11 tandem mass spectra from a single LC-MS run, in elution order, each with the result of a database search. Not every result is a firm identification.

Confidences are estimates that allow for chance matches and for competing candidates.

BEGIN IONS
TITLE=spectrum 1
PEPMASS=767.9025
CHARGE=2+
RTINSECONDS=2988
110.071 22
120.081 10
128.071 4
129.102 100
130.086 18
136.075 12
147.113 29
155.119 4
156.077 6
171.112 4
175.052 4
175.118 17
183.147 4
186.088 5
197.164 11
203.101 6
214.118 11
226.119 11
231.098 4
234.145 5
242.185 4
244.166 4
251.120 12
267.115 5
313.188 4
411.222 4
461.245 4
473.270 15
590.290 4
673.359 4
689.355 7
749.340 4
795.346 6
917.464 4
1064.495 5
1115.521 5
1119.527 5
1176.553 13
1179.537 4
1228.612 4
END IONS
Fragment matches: 175.118: y1, 242.185: b2, 461.245: y5, 590.290: y6, 689.355: y7, 917.464: y9, 1064.495: y10, 1115.521: y11-CH4SO, 1228.612: y12-CH4SO
Likeliest peptide: KILDM(ox)EVVEGSAAR as its M+1 isotope, probable, 90%
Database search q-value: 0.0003
Precursor neutral mass: 1533.790 Da (M+1 peak)

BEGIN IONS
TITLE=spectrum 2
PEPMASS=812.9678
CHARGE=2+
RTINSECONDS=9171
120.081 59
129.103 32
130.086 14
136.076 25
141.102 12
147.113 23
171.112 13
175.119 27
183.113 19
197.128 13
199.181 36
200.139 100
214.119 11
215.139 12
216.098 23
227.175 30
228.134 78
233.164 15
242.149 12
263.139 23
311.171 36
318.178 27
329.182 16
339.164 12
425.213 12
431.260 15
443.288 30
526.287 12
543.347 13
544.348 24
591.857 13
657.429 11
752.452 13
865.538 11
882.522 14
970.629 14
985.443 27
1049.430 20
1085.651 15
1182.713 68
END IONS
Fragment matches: 129.103: y1-H2O, 130.086: y1-NH3, 147.113: y1, 171.112: int(IG), 197.128: int(LT-H2O), 199.181: int(II-CO), 200.139: a2, 215.139: int(LT), 216.098: int(TN), 227.175: int(II), 228.134: b2, 311.171: b3-H2O, 318.178: y3, 329.182: b3, 425.213: b4-H2O, 431.260: y4, 526.287: int(PN(deam)TVI), 544.348: y5, 591.857: y11 2+, 657.429: y6, 970.629: y9, 1085.651: y10, 1182.713: y11
Likeliest peptide: NLTNPN(deam)TVIILIGNK, confident, 99%
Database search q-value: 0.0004
Precursor neutral mass: 1623.921 Da

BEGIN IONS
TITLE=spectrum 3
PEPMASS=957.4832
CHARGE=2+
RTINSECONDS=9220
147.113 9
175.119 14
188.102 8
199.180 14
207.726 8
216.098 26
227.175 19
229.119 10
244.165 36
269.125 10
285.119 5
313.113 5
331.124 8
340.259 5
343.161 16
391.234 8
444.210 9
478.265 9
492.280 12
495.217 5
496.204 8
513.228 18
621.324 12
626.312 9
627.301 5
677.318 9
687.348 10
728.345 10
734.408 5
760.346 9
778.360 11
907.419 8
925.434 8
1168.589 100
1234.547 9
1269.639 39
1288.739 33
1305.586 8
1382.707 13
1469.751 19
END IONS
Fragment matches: 147.113: y1, 188.102: int(NT-CO), 216.098: int(NT), 229.119: b2, 244.165: y2, 313.113: int(DNT-H2O), 331.124: int(DNT), 343.161: b3, 391.234: y3, 444.210: b4, 492.280: y4, 513.228: b5-H2O, 621.324: y5, 626.312: b6-H2O, 627.301: b6-NH3, 677.318: int(PSSYIE), 728.345: b7-NH3, 734.408: y6, 1168.589: y10, 1269.639: y11, 1469.751: y13
Likeliest peptide: LDNTSLTPSSYIETFPK as its M+1 isotope, confident, 99%
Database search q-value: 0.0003
Precursor neutral mass: 1912.952 Da (M+1 peak)

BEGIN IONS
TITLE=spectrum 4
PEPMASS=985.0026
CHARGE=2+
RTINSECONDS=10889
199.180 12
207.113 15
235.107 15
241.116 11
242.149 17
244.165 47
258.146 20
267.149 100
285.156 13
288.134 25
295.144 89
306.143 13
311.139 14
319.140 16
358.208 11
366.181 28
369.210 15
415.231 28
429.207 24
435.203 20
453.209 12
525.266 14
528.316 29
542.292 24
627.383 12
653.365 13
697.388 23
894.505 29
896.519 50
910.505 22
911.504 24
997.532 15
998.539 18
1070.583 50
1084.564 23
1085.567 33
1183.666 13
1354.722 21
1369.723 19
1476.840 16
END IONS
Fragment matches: -
Likeliest peptide: no reliable match
Precursor neutral mass: 1967.991 Da

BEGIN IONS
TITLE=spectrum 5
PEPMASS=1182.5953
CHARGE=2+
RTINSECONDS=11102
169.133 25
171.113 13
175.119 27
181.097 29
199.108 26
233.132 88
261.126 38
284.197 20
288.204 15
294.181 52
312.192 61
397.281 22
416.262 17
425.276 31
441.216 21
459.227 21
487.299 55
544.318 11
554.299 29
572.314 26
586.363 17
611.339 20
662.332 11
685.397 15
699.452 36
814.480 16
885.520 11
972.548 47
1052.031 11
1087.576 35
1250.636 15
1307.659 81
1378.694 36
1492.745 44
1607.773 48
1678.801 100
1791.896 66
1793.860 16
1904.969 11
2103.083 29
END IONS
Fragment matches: 171.113: int(VA), 175.119: y1, 181.097: int(PT-H2O), 199.108: int(PT), 233.132: a2, 261.126: b2, 284.197: int(LVA), 288.204: y2, 294.181: b3-CH4SO, 312.192: int(IPT), 416.262: y3, 425.276: int(IPTI), 441.216: b4-H2O, 459.227: b4, 487.299: y4, 544.318: a5, 554.299: b5-H2O, 572.314: b5, 586.363: y5, 611.339: int(PTIIAD), 685.397: b6, 699.452: y6, 814.480: y7, 885.520: y8, 972.548: y9, 1052.031: y20 2+, 1087.576: y10, 1250.636: y11, 1307.659: y12, 1378.694: y13, 1492.745: y14, 1607.773: y15, 1678.801: y16, 1791.896: y17, 1904.969: y18, 2103.083: y20
Likeliest peptide: M(ox)IPTIIADNAGYDSADLVAQLR as its M+1 isotope, confident, 99%
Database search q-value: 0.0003
Precursor neutral mass: 2363.176 Da (M+1 peak)

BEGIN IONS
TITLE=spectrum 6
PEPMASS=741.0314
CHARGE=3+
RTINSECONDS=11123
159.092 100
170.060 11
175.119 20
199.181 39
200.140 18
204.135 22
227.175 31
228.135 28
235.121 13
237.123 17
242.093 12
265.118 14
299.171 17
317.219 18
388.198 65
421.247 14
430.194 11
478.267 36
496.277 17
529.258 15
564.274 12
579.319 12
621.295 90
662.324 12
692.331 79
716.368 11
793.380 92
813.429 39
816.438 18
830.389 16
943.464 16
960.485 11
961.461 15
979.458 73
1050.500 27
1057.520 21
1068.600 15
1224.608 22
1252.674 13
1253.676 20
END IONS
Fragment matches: 159.092: immonium W, 175.119: y1, 200.140: int(NL-CO), 228.135: int(NL), 299.171: int(AIN), 430.194: int(SDNL), 529.258: b5, 564.274: y5, 621.295: y6, 692.331: y7, 793.380: y8, 830.389: b8, 943.464: b9, 979.458: y9, 1050.500: y10, 1057.520: b10, 1224.608: b12-NH3
Likeliest peptide: VSDNLETAINLAWTAGSNSTR as its M+1 isotope, probable, 85%; else VSDNLETAIN(deam)LAWTAGSNSTR, unlikely, 15%
Deamidation and a 13C precursor both add about 1 Da.
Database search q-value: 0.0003
Precursor neutral mass: 2220.072 Da (M+1 peak)

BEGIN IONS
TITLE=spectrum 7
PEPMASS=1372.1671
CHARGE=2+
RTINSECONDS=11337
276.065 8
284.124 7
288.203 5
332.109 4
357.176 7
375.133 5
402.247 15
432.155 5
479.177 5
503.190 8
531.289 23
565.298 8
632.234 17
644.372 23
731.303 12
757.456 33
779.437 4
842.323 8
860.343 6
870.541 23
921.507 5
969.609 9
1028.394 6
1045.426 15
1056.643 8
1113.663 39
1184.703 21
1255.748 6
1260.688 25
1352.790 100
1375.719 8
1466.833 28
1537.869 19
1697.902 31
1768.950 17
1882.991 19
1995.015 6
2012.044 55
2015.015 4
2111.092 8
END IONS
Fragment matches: 276.065: b2, 288.203: y2, 357.176: int(LEN), 375.133: b3, 402.247: y3, 432.155: b4, 503.190: b5, 531.289: y4, 632.234: b6, 644.372: y5, 731.303: b7, 757.456: y6, 860.343: b8, 870.541: y7, 969.609: y8, 1028.394: b10-NH3, 1045.426: b10, 1056.643: y9, 1113.663: y10, 1184.703: y11, 1255.748: y12, 1352.790: y13, 1466.833: y14, 1537.869: y15, 1697.902: y16, 1768.950: y17, 1882.991: y18, 2111.092: y20
Likeliest peptide: DC(cam)VGAEVENAC(cam)ANPAAGSVILLENLR as its M+1 isotope, confident, 99%
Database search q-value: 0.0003
Precursor neutral mass: 2742.320 Da (M+1 peak)

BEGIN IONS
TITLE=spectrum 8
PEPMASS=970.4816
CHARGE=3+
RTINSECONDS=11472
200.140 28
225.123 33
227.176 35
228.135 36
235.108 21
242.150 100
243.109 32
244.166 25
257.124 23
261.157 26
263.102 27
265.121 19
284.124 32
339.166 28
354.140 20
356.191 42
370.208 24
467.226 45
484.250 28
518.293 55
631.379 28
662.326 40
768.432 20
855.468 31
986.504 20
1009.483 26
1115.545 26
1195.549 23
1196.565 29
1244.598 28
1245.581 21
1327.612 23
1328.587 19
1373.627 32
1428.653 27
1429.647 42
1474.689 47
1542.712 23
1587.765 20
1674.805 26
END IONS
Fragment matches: 200.140: int(NL-CO), 225.123: b2-NH3, 228.135: int(NL), 235.108: int(FS), 242.150: b2, 243.109: int(QN), 257.124: int(QQ), 261.157: y2, 263.102: int(FD), 356.191: int(QNL), 370.208: b3, 467.226: b4-NH3, 484.250: b4, 518.293: y5, 631.379: y6, 768.432: y7, 855.468: y8, 986.504: y9, 1115.545: y10, 1195.549: b20 2+, 1244.598: y11, 1373.627: y12, 1474.689: y13, 1587.765: y14, 1674.805: y15
Likeliest peptide: IQQNLQVFDFSLTEEEMSHIGSLNK as its M+2 isotope, confident, 98%
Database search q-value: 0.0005
Precursor neutral mass: 2908.423 Da (M+2 peak)

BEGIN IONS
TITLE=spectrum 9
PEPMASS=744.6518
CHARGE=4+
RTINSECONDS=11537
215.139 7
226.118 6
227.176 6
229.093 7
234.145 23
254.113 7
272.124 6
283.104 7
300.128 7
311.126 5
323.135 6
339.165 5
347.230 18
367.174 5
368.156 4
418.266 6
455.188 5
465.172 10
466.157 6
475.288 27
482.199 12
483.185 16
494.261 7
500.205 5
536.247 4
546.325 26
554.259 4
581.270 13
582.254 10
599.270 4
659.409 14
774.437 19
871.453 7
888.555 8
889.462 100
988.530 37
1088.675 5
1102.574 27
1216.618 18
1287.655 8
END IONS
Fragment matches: -
Likeliest peptide: unidentified
Precursor neutral mass: 2974.578 Da

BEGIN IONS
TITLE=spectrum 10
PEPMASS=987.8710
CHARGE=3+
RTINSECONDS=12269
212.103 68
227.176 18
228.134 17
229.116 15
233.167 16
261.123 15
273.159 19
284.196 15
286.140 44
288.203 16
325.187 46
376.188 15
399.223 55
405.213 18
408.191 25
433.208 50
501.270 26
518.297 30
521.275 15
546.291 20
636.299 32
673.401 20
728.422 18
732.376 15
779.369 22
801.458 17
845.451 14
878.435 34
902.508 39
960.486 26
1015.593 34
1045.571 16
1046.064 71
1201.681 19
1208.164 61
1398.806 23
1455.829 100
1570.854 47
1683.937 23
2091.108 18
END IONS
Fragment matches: 284.196: b3, 288.203: y2, 399.223: b4, 518.297: a5, 546.291: b5, 673.401: y6, 801.458: y7, 902.508: y8, 1015.593: y9, 1201.681: y10
Likeliest peptide: LGLDFPNLPYFIDGPTK(cm)LTQSNAILR, unlikely, 30%
Precursor neutral mass: 2960.591 Da

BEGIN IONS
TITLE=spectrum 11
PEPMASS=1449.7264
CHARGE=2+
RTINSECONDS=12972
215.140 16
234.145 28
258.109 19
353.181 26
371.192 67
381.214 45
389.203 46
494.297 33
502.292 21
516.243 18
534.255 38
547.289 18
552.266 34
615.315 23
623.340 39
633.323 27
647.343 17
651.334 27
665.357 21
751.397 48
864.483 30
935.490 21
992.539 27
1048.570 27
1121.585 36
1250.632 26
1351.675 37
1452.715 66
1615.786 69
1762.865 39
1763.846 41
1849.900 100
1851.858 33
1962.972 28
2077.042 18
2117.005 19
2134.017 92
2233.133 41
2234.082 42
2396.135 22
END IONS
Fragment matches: 215.140: int(TL), 234.145: y2, 258.109: int(EQ), 371.192: b4-H2O, 381.214: y3, 389.203: b4, 494.297: y4, 502.292: b5, 623.340: y5, 647.343: b6-H2O, 665.357: b6, 751.397: y6, 864.483: y7, 935.490: b9, 992.539: y8, 1048.570: b10, 1121.585: y9, 1250.632: y10, 1351.675: y11, 1452.715: y12, 1615.786: y13, 1762.865: y14, 1849.900: y15, 1962.972: y16, 2077.042: y17, 2117.005: y18-NH3, 2134.017: y18, 2233.133: y19, 2396.135: y20
Likeliest peptide: ISSTLYVGNLSFYTTEEQIQELFSK as its M+1 isotope, confident, 99%
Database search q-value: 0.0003
Precursor neutral mass: 2897.438 Da (M+1 peak)

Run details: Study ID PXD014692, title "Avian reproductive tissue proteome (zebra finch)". Material from Taeniopygia guttata was analysed. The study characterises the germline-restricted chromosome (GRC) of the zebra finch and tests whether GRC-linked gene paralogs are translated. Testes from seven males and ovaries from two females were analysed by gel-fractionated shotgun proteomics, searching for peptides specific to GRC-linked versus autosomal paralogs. Recorded for this sample: run type: fraction series; extract: RIPA buffer protein extract, SDS-PAGE in-gel tryptic digest. The digest was prepared with trypsin. Acquisition details: instrument Q Exactive, fragmentation HCD.